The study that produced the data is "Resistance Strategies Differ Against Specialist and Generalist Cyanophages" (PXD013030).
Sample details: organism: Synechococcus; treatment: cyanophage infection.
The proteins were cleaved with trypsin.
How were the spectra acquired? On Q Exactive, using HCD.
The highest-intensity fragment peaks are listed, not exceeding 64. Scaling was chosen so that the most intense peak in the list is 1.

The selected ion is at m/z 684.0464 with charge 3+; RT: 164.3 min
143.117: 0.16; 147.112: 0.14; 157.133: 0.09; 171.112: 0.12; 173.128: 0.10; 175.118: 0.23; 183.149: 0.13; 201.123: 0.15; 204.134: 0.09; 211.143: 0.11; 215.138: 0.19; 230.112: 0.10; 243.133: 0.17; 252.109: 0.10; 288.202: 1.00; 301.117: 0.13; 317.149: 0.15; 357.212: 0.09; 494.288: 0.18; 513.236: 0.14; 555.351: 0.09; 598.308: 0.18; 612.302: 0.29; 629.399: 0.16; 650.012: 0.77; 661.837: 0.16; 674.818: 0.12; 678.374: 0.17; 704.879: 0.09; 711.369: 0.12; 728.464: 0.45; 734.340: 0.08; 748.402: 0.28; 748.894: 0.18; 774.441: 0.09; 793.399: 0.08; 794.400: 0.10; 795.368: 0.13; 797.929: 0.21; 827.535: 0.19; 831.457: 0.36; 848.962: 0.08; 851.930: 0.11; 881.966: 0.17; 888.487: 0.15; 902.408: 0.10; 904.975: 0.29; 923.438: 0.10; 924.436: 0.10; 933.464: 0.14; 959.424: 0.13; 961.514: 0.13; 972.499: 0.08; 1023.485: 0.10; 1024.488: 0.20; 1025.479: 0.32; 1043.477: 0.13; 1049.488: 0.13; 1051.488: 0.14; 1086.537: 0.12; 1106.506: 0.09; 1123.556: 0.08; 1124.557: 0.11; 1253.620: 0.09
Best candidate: KIDVVSGGTDNHVVLLDLR - 99%
Modifications: none
Molecular formula: C89H152N26O29
Error: -2.2 ppm
Bonds covered: 13 of 18
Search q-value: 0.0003
Observed mass: 2049.117 Da
Order taken from the database: G7-D10, L15-D17
Marked peaks:
175.118: y(1)
288.202: y(2)
357.212: b(3)
555.351: b(5)
612.302: b(12)++
629.399: y(5)
661.837: b(13)++
678.374: precursor-NH3+++
704.879: y(13)++
711.369: b(14)++
728.464: y(6)
748.402: y(14)++
797.929: y(15)++
827.535: y(7)
881.966: b(17)++
904.975: y(17)++
961.514: y(18)++
972.499: b(10)
1086.537: b(11)